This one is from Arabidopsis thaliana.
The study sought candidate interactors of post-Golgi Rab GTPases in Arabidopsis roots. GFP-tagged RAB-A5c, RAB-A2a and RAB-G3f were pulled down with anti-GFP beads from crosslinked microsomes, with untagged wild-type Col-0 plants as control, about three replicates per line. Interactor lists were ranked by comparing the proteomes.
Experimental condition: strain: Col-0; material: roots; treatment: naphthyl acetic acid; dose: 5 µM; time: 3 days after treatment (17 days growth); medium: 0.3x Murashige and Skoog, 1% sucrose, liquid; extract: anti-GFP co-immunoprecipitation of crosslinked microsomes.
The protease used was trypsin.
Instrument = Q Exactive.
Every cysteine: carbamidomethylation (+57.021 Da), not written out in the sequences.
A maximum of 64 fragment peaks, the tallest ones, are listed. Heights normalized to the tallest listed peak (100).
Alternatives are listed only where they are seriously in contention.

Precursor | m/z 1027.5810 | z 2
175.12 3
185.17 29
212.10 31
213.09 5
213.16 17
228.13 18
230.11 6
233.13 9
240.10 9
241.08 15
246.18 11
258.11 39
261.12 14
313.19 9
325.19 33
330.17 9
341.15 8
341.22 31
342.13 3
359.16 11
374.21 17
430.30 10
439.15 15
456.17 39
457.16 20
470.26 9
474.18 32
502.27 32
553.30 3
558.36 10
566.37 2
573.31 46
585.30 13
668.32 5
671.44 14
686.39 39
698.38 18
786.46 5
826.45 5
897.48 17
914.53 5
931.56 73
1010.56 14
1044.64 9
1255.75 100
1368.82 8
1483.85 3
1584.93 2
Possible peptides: {"LVQETDLPNLPYLQAIVK": "99%"}
PTMs: none; Formula: C95H156N22O28; Mass error: +0.7 ppm; Intensity explained: 65%; Bond coverage: 12 of 17; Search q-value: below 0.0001; Order not fixed by the main ion series: L1-V2, P8-N9, P11-Y12, A15-I16, V17-K18
Peaks accounted for:
ion	m/z
a(2)	185.17
b(2)	213.16
y(2)	246.18
int(LQA)	313.19
int(LPN)	325.19
int(TDL)	330.17
int(QET-H2O)	341.15
b(3)	341.22
int(QET)	359.16
int(LPY)	374.21
y(4)	430.30
b(4)	470.26
int(QETD)	474.18
int(PYLQ)	502.27
b(5)-H2O	553.30
y(5)	558.36
int(PYLQA)	573.31
int(PNLPY)	585.30
b(6)-H2O	668.32
y(6)	671.44
int(PNLPYL)	698.38
y(8)-NH3	914.53
y(8)	931.56
y(9)	1044.64
y(11)	1255.75
y(12)	1368.82
y(13)	1483.85